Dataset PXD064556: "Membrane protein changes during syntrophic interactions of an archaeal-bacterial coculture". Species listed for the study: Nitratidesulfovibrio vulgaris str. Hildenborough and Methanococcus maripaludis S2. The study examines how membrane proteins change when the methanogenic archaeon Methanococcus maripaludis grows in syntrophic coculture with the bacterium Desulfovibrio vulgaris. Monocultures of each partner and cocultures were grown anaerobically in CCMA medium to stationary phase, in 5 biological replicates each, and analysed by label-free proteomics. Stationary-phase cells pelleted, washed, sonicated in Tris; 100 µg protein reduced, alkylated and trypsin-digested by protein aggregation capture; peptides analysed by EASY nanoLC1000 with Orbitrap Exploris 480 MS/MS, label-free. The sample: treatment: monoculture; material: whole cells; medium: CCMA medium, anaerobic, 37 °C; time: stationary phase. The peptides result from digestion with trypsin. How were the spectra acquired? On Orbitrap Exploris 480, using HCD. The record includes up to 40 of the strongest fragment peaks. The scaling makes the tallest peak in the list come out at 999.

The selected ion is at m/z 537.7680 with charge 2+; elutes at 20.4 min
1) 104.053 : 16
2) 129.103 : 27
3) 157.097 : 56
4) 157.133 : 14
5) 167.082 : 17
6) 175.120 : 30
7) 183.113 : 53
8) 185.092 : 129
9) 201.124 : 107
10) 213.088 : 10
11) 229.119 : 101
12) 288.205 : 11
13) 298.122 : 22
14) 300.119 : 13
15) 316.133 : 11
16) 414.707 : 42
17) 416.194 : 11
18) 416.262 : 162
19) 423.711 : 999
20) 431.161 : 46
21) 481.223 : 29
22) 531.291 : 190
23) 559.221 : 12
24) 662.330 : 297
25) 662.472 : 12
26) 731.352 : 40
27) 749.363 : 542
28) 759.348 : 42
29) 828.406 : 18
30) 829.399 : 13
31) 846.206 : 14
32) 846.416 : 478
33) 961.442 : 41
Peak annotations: 175.120 is y1; 288.205 is y2; 416.262 is y4; 531.291 is y5; 662.330 is y6; 749.363 is y7; 846.416 is y8; 423.711 is y8^2+; 961.442 is y9; 481.223 is y9^2+; 229.119 is b2; 731.352 is y7-H2O; 828.406 is y8-H2O; 414.707 is y8-H2O^2+; 201.124 is a2; 157.097 is internal-PS-CO; 167.082 is internal-PS-H2O; 185.092 is internal-PS; 213.088 is internal-DP; 298.122 is internal-PSM-H2O; 300.119 is internal-DPS; 316.133 is internal-PSM; 431.161 is internal-DPSM; 559.221 is internal-PSMDGA; 104.053 is M immonium
Likeliest peptide: LDPSMDGAIR (prob. 99%)
Chemical formula: C44H75N13O16S
Calculated monoisotopic mass: 1073.5175 Da
Precursor mass error: +3.6 ppm
Explained intensity: 95%
Source protein: Cell division protein FtsZ (ftsz2, Q6LX52)
Protein positions: 315-324
Species: Methanococcus maripaludis
Measured neutral mass: 1073.521 Da
Order not shown by the fragments: G7-A8